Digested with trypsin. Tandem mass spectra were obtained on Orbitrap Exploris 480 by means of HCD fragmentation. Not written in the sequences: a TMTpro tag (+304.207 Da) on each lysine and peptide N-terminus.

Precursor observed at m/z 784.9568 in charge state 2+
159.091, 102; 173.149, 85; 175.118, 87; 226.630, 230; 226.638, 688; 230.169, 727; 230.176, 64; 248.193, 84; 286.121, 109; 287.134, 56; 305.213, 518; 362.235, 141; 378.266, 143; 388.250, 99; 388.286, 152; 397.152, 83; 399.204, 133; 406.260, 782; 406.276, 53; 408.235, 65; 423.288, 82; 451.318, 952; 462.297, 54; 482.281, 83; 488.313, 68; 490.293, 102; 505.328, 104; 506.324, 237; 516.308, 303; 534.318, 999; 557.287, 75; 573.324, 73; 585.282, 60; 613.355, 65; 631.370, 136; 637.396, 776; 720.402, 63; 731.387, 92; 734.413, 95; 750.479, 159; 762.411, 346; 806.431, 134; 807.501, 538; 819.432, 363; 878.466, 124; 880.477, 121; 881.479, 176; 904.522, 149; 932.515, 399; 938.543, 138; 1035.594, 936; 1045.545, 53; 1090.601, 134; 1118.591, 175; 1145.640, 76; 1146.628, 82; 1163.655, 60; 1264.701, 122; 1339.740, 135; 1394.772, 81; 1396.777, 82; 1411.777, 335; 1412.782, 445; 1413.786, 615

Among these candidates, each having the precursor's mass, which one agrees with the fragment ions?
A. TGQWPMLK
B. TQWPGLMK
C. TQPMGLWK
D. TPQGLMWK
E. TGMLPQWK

C fits best. The b and y ion matches total 4 for A, 7 for B, 14 for C, 8 for D and 6 for E.

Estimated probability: 0.99
Assignments: 159.091 [Imm-W]; 286.121 [PMG internal]; 305.213 [intact tag]; 378.266 [a1]; 399.204 [PMGL internal]; 406.260 [b1]; 451.318 [y1]; 506.324 [a2]; 516.308 [b2-H2O]; 534.318 [b2]; 585.282 [PMGLW internal]; 613.355 [b3-H2O]; 631.370 [b3]; 637.396 [y2]; 734.413 [a4]; 750.479 [y3]; 762.411 [b4]; 807.501 [y4]; 819.432 [b5]; 904.522 [a6]; 932.515 [b6]; 938.543 [y5]; 1035.594 [y6]; 1090.601 [a7]; 1118.591 [b7]; 1146.628 [y7-NH3]; 1163.655 [y7]